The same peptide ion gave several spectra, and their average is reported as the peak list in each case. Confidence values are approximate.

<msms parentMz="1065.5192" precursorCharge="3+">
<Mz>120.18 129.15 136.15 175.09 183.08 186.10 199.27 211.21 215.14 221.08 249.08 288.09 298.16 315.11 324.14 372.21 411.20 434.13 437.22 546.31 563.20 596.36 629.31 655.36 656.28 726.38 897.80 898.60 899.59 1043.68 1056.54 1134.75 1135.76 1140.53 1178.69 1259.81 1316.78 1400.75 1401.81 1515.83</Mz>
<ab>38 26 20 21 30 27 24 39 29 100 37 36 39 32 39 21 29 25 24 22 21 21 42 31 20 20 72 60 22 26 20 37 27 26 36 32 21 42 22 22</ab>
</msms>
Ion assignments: 655.36 = y6, 726.38 = y7 +A, 1140.53 = y11, 1134.75 = y21++, 1178.69 = y22++ +S, 1259.81 = y23++ +Y, 1316.78 = y24++ +I, 249.08 = b2 +TF, 434.13 = b4 +GQ, 563.20 = b5 +E, 1056.54 = b19++, 129.15 = y1-H2O, 437.22 = y4-NH3, 288.09 = b3-H2O, 546.31 = b5-NH3, 1515.83 = b28-H2O++, 221.08 = a2, 120.18 = imm F, 136.15 = imm Y
Top hit: TFGQEIYSPLLLAFTEQ[+0.9840]DGGNWANSHVAK - leaning, 80%; else TFGQEIYSPLLLAFTEQDGGN[+0.9840]WANSHVAK - doubtful, 5%
These differ only in where the modification sits.

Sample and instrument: The sample was taken from Zea mays. Fragmentation mode: HCD. Fragment tolerance: 0.5 m/z.